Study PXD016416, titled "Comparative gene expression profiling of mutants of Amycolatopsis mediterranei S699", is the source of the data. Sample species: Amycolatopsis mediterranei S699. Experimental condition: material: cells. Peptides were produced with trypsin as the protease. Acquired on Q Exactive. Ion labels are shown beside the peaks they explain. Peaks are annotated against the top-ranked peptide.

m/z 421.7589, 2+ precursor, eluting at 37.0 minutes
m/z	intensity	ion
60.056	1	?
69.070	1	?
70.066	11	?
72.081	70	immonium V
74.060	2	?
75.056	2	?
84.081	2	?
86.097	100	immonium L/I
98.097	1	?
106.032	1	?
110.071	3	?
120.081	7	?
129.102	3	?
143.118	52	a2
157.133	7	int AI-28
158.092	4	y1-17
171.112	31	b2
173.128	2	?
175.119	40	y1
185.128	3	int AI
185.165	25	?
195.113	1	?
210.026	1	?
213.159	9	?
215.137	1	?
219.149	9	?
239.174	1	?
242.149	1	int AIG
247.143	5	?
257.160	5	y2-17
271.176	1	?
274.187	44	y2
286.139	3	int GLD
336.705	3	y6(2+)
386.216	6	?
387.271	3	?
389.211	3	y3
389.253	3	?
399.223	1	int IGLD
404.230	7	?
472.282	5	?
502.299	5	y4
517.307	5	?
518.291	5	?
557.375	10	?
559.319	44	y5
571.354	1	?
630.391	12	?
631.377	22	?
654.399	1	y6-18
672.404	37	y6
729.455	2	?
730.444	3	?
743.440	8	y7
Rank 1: VAIGLDVR
Reliability: firm
Modified residues: none
Theoretical neutral mass: 841.5022 Da
Mass error: +1.3 ppm
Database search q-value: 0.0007
Source protein: 1-(5-phosphoribosyl)-5-[(5-phosphoribosylamino)methylideneamino] imidazole-4-carboxamide isomerase (hisA, A0A9R0NUA8)
Species: Amycolatopsis mediterranei
Measured neutral mass: 841.503 Da
Order not shown by the fragments: none